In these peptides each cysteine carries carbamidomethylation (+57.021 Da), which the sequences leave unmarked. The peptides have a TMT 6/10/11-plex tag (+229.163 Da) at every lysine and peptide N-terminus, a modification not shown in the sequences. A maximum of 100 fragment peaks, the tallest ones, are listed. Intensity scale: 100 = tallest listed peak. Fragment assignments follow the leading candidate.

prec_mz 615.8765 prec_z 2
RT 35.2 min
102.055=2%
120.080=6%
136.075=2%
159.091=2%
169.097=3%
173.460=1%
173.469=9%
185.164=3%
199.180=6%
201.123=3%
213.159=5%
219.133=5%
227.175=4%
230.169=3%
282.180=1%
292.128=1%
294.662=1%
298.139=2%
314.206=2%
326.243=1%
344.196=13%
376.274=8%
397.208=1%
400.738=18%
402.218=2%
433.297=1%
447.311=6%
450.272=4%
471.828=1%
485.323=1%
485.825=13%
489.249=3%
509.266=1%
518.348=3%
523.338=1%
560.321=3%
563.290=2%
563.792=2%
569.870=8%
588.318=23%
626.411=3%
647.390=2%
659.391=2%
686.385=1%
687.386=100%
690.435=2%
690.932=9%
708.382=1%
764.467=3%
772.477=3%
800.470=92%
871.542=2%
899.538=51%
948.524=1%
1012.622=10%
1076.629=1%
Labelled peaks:
  219.133 y2
  402.218 b2
  489.249 b3
  588.318 b4
  687.386 b5
  800.470 b6
  899.538 b7
  1012.622 b8
  201.123 y2-H2O
  314.206 y3-H2O
  560.321 a4
  659.391 a5
  772.477 a6
  871.542 a7
  185.164 int VI-CO
  199.180 int LL-CO
  213.159 int VI
  227.175 int LL
  326.243 int IVL
  230.169 tag ion
First choice: GDSVVIVLLS (confidence 0.99)
Modified residues: only the fixed ones
Precursor mass error: -4.0 ppm
Share of listed intensity explained: 70%
Cleavages seen: 7 of 9
Protein match: Delta(14)-sterol reductase (CTHT_0022090, G0S405)
Protein's organism: Chaetomium thermophilum
Order taken from the database: G1-D2, L9-S10

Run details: Sample organism: Thermochaetoides thermophila. Recorded for this sample: strain: CGMCC 3.17990; material: mycelium; medium: CCM medium; time: 3 days growth; temperature: 30, 50 and 55 °C mixed in one TMT set; fraction: 6. Proteolysis was carried out with trypsin. MS instrument: Q Exactive Plus | fragmentation: HCD.